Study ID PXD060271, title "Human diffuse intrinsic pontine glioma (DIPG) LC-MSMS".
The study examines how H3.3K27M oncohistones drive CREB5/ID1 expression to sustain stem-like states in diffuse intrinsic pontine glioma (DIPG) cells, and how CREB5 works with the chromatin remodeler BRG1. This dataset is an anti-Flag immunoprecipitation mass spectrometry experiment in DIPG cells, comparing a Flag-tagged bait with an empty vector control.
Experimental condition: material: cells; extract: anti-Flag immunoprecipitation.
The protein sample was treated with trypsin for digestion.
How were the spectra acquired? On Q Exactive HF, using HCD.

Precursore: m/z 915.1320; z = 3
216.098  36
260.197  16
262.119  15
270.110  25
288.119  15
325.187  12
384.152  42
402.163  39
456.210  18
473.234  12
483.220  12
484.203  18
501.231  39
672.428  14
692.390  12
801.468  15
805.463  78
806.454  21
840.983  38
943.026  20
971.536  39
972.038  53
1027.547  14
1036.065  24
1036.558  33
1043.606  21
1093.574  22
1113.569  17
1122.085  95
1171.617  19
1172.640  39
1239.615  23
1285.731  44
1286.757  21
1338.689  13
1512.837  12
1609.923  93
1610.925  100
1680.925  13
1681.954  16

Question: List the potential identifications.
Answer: DATNVGDEGGFAPNILENKEGLELLK
Estimated confidence: 99%

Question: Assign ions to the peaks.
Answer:
1610.925: y14 13C
1122.085: y21^2
1609.923: y14
805.463: y14^2
972.038: y18^2 13C
1285.731: y11
384.152: b4-18
1172.640: y10
501.231: b5
971.536: y18^2
402.163: b4
840.983: y15^2
216.098: int TN
1036.558: y19^2 13C
270.110: b3-18
1036.065: y19^2
1093.574: y20^2
1043.606: y9
943.026: y17^2
1171.617: y22^2
484.203: b5-17
1113.569: y21-17^2
260.197: y2
288.119: b3
262.119: int GGF
801.468: y7
1027.547: y19-17^2
672.428: y6
473.234: a5
325.187: int PNI
483.220: b5-18

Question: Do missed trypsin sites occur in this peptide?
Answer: Yes, 1: after K19.

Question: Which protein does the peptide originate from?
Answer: Alpha-enolase (ENO1, P06733), residues 203 to 228.

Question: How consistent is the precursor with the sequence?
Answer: The m/z calculates to 915.1310, so the error is +1.1 ppm.

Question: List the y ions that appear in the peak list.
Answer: y2, y6, y7, y9, y10, y11, y14, y15, y17, y18, y19, y20, y21 and y22.